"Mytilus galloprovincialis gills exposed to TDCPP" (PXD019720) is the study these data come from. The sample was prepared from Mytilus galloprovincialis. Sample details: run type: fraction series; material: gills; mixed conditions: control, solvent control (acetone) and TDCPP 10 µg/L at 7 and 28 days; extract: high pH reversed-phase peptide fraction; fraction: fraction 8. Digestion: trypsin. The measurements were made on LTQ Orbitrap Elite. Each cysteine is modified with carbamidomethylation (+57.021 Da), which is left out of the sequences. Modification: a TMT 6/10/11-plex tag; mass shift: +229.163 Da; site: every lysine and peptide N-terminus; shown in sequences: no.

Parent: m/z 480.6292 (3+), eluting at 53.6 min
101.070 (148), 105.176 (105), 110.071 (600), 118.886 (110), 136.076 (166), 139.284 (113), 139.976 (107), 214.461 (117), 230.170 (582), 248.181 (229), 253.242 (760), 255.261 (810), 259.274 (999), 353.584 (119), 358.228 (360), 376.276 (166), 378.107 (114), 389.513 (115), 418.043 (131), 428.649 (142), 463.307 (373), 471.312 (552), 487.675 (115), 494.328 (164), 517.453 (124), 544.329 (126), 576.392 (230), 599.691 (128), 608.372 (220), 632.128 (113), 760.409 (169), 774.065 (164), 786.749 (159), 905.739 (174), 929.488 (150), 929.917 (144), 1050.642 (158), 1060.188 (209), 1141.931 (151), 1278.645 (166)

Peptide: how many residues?
Length: 8 residues.

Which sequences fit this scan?
QLHQQLSK
Estimated confidence: 99%

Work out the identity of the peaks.
101.070 imm(Q); 110.071 imm(H); 230.170 tag ion; 358.228 b1; 376.276 y1; 463.307 y2; 471.312 b2; 576.392 y3; 608.372 b3